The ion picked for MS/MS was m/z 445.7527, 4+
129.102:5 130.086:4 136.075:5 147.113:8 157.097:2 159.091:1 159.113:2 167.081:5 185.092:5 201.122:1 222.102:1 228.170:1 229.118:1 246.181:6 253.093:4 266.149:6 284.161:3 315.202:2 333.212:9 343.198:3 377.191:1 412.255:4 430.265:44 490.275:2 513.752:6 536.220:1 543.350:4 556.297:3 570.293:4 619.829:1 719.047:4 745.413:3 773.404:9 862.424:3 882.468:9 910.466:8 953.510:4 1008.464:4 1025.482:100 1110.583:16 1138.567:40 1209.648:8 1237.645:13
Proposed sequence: YGRLPWHDLVLPSVK (confidence 99%)
Elemental formula: C85H130N22O20
Theoretical neutral mass: 1778.9832 Da
Share of listed intensity explained: 64%
Cleavages seen: 10 of 14
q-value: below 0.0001
Precursor neutral mass: 1778.982 Da
Order taken from the database: Y1-R3, P5-W6, D8-L9
Fragment ions:
129.102  y_1-H2O
130.086  y_1-NH3
136.075  Y immonium
147.113  y_1
157.097  internal-PS-CO
159.091  W immonium
167.081  internal-PS-H2O
185.092  internal-PS
201.122  internal-DL-CO
228.170  y_2-H2O
229.118  internal-DL
246.181  y_2
253.093  internal-HD
266.149  internal-PSV-H2O
284.161  internal-PSV
315.202  y_3-H2O
333.212  y_3
377.191  b_3
412.255  y_4-H2O
430.265  y_4
490.275  b_4
536.220  internal-PWHD
543.350  y_5
745.413  a_6
773.404  b_6
882.468  a_7
910.466  b_7
1008.464  b_8-NH3
1110.583  a_9
1138.567  b_9
1209.648  a_10
1237.645  b_10

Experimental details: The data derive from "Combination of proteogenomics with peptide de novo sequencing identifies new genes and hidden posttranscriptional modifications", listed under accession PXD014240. Material from Sordaria macrospora was analysed. Conditions of this sample: strain: R19027 (wild type); genotype: wild type; genome: PRJNA391581; material: mycelium; time: 7 days; medium: BMM liquid medium; method: trypsin digestion, pH 8. The digest was prepared with trypsin.